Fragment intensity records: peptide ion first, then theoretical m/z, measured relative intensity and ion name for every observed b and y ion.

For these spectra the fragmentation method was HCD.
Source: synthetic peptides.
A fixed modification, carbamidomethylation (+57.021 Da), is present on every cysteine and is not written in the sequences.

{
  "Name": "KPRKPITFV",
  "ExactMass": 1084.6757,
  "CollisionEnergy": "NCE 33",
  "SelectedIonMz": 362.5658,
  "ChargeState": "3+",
  "data": [[118.086, 100, "y_1"], [226.155, 3, "b_2"], [265.155, 16, "y_2"], [304.206, 7, "b_5(2+)"], [360.748, 10, "b_6(2+)"], [382.256, 15, "b_3"], [411.271, 19, "b_7(2+)"], [430.771, 2, "y_7(2+)"], [484.806, 10, "b_8(2+)"], [510.351, 11, "b_4"], [607.404, 7, "b_5"], [720.488, 19, "b_6"], [821.536, 1, "b_7"]]
}

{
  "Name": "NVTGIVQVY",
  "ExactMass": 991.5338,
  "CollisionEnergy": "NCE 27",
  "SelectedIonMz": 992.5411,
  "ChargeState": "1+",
  "data": [[182.081, 10, "y_1"], [214.119, 28, "b_2"], [281.150, 5, "y_2"], [315.166, 10, "b_3"], [372.188, 53, "b_4"], [409.208, 19, "y_3"], [485.272, 100, "b_5"], [508.277, 14, "y_4"], [584.340, 74, "b_6"], [712.399, 53, "b_7"], [779.430, 9, "y_7"], [811.467, 62, "b_8"]]
}

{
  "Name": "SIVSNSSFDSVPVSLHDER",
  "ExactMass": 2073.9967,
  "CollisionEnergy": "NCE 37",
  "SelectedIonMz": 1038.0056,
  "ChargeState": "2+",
  "data": [[175.119, 26, "y_1"], [201.123, 51, "b_2"], [300.192, 12, "b_3"], [304.162, 71, "y_2"], [419.188, 12, "y_3"], [556.247, 21, "y_4"], [669.331, 10, "y_5"], [756.363, 18, "y_6"], [952.485, 100, "y_8"], [1051.553, 6, "y_9"], [1138.585, 23, "y_10"], [1253.612, 15, "y_11"], [1400.680, 9, "y_12"], [1487.713, 9, "y_13"]]
}

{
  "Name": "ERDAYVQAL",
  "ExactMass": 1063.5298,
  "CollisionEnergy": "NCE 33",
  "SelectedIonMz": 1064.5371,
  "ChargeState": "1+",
  "data": [[286.151, 42, "b_2"], [401.178, 65, "b_3"], [635.278, 30, "b_5"], [734.347, 30, "b_6"], [862.405, 61, "b_7"], [933.442, 54, "b_8"], [935.495, 100, "y_8"]]
}

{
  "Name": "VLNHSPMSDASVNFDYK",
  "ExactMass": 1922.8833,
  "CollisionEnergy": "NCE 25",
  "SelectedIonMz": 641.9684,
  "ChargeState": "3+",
  "data": [[147.113, 28, "y_1"], [213.160, 15, "b_2"], [310.176, 24, "y_2"], [324.677, 8, "b_6(2+)"], [390.197, 5, "b_7(2+)"], [425.203, 13, "y_3"], [433.713, 6, "b_8(2+)"], [436.711, 5, "y_7(2+)"], [491.227, 67, "b_9(2+)"], [526.745, 40, "b_10(2+)"], [529.743, 5, "y_9(2+)"], [551.294, 20, "b_5"], [570.261, 21, "b_11(2+)"], [572.271, 27, "y_4"], [686.314, 95, "y_5"], [687.306, 33, "y_12(2+)"], [779.387, 34, "b_7"], [785.383, 62, "y_6"], [856.373, 8, "y_15(2+)"], [866.419, 11, "b_8"], [872.415, 100, "y_7"], [943.452, 27, "y_8"], [981.446, 28, "b_9"], [1052.483, 18, "b_10"], [1058.479, 20, "y_9"], [1139.515, 11, "b_11"], [1145.511, 18, "y_10"]]
}

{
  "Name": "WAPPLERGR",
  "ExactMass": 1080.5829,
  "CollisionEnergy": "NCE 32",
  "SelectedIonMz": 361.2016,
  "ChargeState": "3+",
  "data": [[175.119, 5, "y_1"], [194.624, 5, "y_3(2+)"], [232.140, 6, "y_2"], [258.124, 4, "b_2"], [259.146, 1, "y_4(2+)"], [315.688, 5, "y_5(2+)"], [364.214, 100, "y_6(2+)"], [388.242, 5, "y_3"], [412.741, 80, "y_7(2+)"], [448.259, 29, "y_8(2+)"], [517.284, 2, "y_4"], [630.368, 5, "y_5"], [727.421, 22, "y_6"], [824.474, 1, "y_7"]]
}

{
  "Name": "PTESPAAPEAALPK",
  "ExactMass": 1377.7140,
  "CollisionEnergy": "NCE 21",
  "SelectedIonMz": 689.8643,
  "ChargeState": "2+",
  "data": [[147.113, 7, "y_1"], [199.108, 31, "b_2"], [244.166, 48, "y_2"], [328.150, 34, "b_3"], [357.250, 5, "y_3"], [415.182, 92, "b_4"], [482.777, 11, "y_10(2+)"], [512.235, 9, "b_5"], [583.272, 10, "b_6"], [641.338, 9, "y_13(2+)"], [654.309, 45, "b_7"], [725.419, 52, "y_7"], [796.456, 18, "y_8"], [867.493, 6, "y_9"], [964.546, 100, "y_10"], [1051.578, 33, "y_11"], [1135.563, 28, "b_12"], [1180.621, 27, "y_12"], [1281.668, 7, "y_13"]]
}

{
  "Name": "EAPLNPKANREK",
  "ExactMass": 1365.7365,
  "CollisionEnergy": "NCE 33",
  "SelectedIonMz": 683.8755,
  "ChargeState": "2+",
  "data": [[201.087, 4, "b_2"], [298.140, 6, "b_3"], [411.224, 3, "b_4"], [411.229, 3, "b_8(2+)"], [421.746, 6, "y_7(2+)"], [478.767, 16, "y_8(2+)"], [525.267, 5, "b_5"], [535.309, 2, "y_9(2+)"], [546.299, 4, "y_4"], [546.301, 4, "b_10(2+)"], [583.836, 100, "y_10(2+)"], [610.823, 8, "b_11(2+)"], [617.337, 10, "y_5"], [619.354, 14, "y_11(2+)"], [745.432, 4, "y_6"], [842.484, 63, "y_7"], [956.527, 18, "y_8"], [1069.611, 6, "y_9"], [1166.664, 6, "y_10"]]
}

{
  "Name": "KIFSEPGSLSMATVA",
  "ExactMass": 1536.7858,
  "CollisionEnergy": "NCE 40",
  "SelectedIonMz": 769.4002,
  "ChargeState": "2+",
  "data": [[189.123, 72, "y_2"], [242.186, 25, "b_2"], [389.255, 20, "b_3"], [423.721, 14, "b_8(2+)"], [476.287, 14, "b_4"], [523.779, 11, "b_10(2+)"], [605.329, 100, "b_5"], [759.404, 26, "b_7"], [846.436, 62, "b_8"], [959.520, 30, "b_9"], [1046.552, 60, "b_10"]]
}

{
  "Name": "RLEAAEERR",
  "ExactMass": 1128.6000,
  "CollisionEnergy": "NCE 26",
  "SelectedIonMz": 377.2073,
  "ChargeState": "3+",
  "data": [[166.114, 39, "y_2(2+)"], [175.119, 32, "y_1"], [230.635, 100, "y_3(2+)"], [270.192, 4, "b_2"], [366.193, 23, "y_6(2+)"], [399.235, 19, "b_3"], [430.715, 6, "y_7(2+)"], [470.272, 22, "b_4"], [478.251, 6, "b_8(2+)"], [487.257, 60, "y_8(2+)"], [541.309, 16, "b_5"], [670.352, 49, "b_6"], [799.394, 15, "b_7"]]
}